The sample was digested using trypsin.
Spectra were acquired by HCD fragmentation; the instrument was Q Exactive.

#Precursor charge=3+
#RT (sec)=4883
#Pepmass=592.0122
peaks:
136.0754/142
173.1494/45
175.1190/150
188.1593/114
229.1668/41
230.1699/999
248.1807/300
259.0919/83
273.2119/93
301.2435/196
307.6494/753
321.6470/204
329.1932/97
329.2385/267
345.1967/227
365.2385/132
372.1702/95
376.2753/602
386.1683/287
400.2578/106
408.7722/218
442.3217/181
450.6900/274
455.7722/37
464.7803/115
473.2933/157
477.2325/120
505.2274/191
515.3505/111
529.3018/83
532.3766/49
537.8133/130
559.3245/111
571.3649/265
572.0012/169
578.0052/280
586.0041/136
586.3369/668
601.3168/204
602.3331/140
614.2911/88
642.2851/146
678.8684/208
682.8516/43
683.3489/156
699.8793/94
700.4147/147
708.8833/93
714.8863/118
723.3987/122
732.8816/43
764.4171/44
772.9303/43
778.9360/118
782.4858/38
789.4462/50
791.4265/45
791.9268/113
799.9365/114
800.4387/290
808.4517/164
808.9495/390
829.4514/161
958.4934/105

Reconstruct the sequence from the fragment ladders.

Precursor: m/z 592.0122; charge: 3+; neutral mass: 1773.015 Da.

b fragments, read from the N-terminus, starting with one proton (1.007):
b1 329.2385: +328.2312 = V with the terminal +229.16
b2 442.3217: +113.0832 = L/I
b3 571.3649: +129.0432 = E
b5 829.4514: +258.0865 = maybe E + E
b6 958.4934: +129.0420 = E
Step from the last b ion to MH+ less water: 797.52 = a gap (residues unknown)

What the steps support is [TMT6plex]-VLE(258.0865 Da)E(797.52 Da); they leave the rest open. L is written for L/I.

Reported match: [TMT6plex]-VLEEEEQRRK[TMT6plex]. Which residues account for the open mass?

258.0865 = EE (calculated 258.085)
797.52 = QRRK[TMT6plex] (calculated 797.519)
Total: 1773.015 Da calculated, 1773.015 Da from the precursor.

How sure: 99%
Assignments: 230.1699 (cleaved tag); 301.2435 (a1); 329.2385 (b1); 376.2753 (y1); 400.2578 (y4-NH3 2+); 408.7722 (y4 2+); 442.3217 (b2); 464.7803 (y5-NH3 2+); 473.2933 (y5 2+); 515.3505 (y2-NH3); 529.3018 (y6-NH3 2+); 532.3766 (y2); 537.8133 (y6 2+); 571.3649 (b3); 586.0041 (prec-H2O 3+); 586.3369 (prec-NH3 3+); 602.3331 (y7 2+); 699.8793 (b9 2+); 714.8863 (y9-NH3 2+); 723.3987 (y9 2+); 829.4514 (b5); 958.4934 (b6)